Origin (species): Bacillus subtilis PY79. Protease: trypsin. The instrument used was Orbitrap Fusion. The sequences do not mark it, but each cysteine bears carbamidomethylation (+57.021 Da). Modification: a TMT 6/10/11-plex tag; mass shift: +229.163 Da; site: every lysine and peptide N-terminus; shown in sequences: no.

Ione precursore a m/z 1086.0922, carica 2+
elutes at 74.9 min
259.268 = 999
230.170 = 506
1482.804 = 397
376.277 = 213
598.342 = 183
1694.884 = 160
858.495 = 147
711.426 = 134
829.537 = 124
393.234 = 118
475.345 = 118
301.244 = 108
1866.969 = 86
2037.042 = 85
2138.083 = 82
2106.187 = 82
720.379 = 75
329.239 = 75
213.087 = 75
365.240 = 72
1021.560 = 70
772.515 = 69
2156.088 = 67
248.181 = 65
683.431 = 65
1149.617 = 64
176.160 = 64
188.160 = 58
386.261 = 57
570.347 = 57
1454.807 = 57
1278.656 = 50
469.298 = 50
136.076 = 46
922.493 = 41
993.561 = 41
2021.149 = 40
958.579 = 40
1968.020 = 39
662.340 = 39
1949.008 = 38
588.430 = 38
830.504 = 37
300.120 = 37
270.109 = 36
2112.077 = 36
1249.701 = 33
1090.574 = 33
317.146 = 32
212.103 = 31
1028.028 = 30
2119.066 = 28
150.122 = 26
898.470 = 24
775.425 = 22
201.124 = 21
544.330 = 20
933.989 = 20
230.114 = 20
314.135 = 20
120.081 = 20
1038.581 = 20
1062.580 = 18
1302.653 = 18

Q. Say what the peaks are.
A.
  120.081 F immonium
  136.076 Y immonium
  230.170 tag ion
  301.244 a1
  329.239 b1
  376.277 y1
  386.261 b2
  469.298 b3-CH4SO
  475.345 y2
  588.430 y3
  598.342 b4-CH4SO
  662.340 b4
  711.426 b5-CH4SO
  772.515 y5
  775.425 b5
  829.537 y6
  858.495 b6-CH4SO
  922.493 b6
  958.579 y7
  1021.560 b7-CH4SO
  1149.617 b8-CH4SO
  1249.701 y9
  1278.656 b9-CH4SO

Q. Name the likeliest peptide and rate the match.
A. VGM[Oxidation]ELFYQEGPSIVK
Posterior probability: 99%

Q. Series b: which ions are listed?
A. b1, b2, b4, b5 and b6.